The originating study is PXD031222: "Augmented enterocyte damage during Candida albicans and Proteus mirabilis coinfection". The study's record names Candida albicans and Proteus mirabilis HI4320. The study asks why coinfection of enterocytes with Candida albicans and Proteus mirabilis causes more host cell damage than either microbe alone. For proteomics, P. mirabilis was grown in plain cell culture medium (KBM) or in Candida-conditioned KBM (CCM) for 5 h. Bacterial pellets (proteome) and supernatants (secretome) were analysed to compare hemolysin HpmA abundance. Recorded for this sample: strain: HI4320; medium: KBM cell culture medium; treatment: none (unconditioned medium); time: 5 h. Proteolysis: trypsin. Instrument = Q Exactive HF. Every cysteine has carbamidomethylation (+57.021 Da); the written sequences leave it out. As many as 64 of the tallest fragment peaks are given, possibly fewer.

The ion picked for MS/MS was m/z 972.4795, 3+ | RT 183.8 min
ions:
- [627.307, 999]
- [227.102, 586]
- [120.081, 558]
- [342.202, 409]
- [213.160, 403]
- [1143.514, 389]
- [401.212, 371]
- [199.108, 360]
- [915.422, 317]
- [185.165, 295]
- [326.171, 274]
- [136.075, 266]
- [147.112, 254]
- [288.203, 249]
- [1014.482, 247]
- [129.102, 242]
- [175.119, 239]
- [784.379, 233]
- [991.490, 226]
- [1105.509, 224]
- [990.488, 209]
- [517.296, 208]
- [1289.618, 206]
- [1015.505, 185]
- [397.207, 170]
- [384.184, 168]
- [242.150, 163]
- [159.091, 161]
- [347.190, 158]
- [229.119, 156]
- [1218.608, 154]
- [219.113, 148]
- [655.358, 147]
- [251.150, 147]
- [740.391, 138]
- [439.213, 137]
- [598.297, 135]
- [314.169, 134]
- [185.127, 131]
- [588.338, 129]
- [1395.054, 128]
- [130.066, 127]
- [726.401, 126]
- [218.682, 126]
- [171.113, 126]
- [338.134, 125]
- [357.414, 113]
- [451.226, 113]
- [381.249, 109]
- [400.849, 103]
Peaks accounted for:
  147.112 y1
  347.190 y3
  517.296 y5
  588.338 y6
  251.150 b2
  451.226 b4
  598.297 b5
  784.379 b6
  915.422 b7
  1014.482 b8
  1143.514 b9
  129.102 y1-H2O
  130.066 y2-NH3++
  342.202 y7-H2O++
  242.150 internal-IAG
  314.169 internal-LAE
  326.171 internal-VEP
  397.207 internal-PEVA
  120.081 immonium F
  159.091 immonium W
Shortlist: {"HLAEFWMVEPEVAFADLNDIAGLAEK": "probable"}
Modifications: none
Mass error: -1.5 ppm
Share of listed intensity explained: 40%
Cleavages seen: 11 of 25
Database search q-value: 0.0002
Source protein: Asparagine--tRNA ligase (asnS, B4EVB9)
Residues: 243-268
Taxon: Proteus mirabilis
Precursor neutral mass: 2914.417 Da
Probable second peptide in the scan: IVELAEALDSYIPEPER, charge 2, m/z 972.50; its peaks: y1 175.119, b2 213.160, y3 401.212, y5 627.307, b7 726.401, y6 740.391, y8 990.488, y9 1105.509